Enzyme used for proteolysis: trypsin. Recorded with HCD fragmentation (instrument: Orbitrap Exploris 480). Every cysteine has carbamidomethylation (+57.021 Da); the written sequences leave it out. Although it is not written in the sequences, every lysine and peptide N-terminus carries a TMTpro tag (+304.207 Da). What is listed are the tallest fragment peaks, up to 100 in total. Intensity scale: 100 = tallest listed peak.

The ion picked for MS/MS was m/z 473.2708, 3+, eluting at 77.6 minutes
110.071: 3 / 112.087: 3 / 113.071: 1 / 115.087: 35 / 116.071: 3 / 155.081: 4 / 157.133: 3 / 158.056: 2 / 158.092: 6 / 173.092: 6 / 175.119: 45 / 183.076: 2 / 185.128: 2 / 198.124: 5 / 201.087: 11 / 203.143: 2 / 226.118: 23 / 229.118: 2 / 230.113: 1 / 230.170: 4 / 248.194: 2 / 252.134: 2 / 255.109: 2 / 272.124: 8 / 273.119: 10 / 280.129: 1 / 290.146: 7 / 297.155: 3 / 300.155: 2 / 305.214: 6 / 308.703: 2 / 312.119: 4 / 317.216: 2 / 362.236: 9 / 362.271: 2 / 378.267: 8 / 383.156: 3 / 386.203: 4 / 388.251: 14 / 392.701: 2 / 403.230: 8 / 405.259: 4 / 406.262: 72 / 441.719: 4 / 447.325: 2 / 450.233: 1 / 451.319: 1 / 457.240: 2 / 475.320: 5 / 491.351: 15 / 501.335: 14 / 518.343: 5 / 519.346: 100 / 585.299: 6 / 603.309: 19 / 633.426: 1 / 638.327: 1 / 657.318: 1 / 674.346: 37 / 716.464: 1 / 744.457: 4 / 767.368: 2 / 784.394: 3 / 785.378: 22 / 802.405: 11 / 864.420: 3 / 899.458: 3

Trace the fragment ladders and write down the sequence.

The uncharged mass of the precursor at m/z 473.2708 (3+) is 1416.791 Da.

y series | from C-terminus | start H2O + H+ (19.018):
y1 175.119: +156.101 = R
y2 290.146: +115.027 = D
y3 403.230: +113.084 = L/I
y5 603.309: +200.079 = tentatively A + E, order unknown
y6 674.346: +71.037 = A
y7 802.405: +128.059 = Q
y8 899.458: +97.053 = P
MH+ exceeds the last y ion by 518.34, corresponding to tentatively L/I + T, after taking off the terminal +304.21, order unknown

b ladder from the N-terminus, baseline proton = 1.007:
b1 406.262: +405.255 = T with the terminal +304.21
b2 519.346: +113.084 = L/I
b4 744.457: +225.111 = tentatively P + Q, order unknown

Sequence with mass gaps: TLPQA[200.079 Da]LDR. Any L could be I.

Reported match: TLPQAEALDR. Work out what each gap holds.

Gap 200.079 -> EA (200.080)
Its calculated mass is 1416.790 Da, and the precursor gives 1416.791.

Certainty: 0.99
Peak identities: imm. R-NH3 at 112.087, int(AL-CO) at 157.133, y1-NH3 at 158.092, int(AE-CO) at 173.092, y1 at 175.119, int(AE-H2O) at 183.076, int(AL) at 185.128, int(PQ-CO) at 198.124, int(AE) at 201.087, int(PQ) at 226.118, int(LD) at 229.118, int(AEA) at 272.124, y2-NH3 at 273.119, y2 at 290.146, int(PQA) at 297.155, int(ALD) at 300.155, tag ion at 305.214, a1 at 378.267, y3-NH3 at 386.203, y7-H2O++ at 392.701, y3 at 403.230, b1 at 406.262, y8-NH3++ at 441.719, y8++ at 450.233, y4-NH3 at 457.240, a2 at 491.351, b2-H2O at 501.335, b2 at 519.346, y5-H2O at 585.299, y5 at 603.309, y6-NH3 at 657.318, y6 at 674.346, a4 at 716.464, b4 at 744.457, y7-H2O at 784.394, y7-NH3 at 785.378, y7 at 802.405, y8 at 899.458